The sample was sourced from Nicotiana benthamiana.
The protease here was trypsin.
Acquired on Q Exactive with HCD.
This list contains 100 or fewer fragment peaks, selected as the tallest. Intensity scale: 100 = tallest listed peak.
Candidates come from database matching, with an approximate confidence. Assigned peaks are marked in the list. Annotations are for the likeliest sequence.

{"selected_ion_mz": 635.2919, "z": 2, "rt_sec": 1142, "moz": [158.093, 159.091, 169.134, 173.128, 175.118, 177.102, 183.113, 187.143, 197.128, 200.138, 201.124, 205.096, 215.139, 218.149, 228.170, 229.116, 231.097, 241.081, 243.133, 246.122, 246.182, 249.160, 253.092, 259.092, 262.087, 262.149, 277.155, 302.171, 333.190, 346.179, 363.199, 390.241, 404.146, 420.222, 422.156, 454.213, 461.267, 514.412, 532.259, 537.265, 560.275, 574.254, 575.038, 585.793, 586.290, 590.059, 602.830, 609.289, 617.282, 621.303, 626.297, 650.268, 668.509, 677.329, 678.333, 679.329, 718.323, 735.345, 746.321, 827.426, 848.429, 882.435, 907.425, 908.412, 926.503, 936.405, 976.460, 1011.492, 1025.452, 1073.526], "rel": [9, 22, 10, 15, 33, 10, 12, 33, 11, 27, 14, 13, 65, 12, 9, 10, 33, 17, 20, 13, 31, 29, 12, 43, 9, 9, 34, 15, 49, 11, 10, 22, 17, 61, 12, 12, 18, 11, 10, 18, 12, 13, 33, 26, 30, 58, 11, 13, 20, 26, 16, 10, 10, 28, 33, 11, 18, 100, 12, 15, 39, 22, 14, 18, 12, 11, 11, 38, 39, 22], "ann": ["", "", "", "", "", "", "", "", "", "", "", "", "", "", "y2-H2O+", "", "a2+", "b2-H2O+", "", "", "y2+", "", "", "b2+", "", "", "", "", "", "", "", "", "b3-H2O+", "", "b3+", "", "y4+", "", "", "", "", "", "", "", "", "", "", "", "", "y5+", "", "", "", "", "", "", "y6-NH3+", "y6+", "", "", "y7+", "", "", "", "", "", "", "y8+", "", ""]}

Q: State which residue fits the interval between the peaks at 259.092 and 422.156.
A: Gap: 163.064 | Match: tyrosine (Y) | Residue mass: 163.063

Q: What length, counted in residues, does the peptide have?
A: It has 10 residues.

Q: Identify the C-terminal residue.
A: Lysine, symbol K.

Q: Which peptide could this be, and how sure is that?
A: EEYLNC(+57.02)SQVK - 99%

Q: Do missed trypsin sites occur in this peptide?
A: Count: 0.

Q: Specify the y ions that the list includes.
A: y2, y4, y5, y6, y7 and y8.

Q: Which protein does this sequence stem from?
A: Probable glutathione S-transferase (LOC104226045, A0A1U7WPP9, Nicotiana sylvestris), residues 188 to 197; the same sequence is also encoded elsewhere (other genes: 3).

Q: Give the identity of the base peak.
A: The signal at m/z 735.345 corresponds to y6+, namely the last 6 residues (NCSQVK), charge 1+.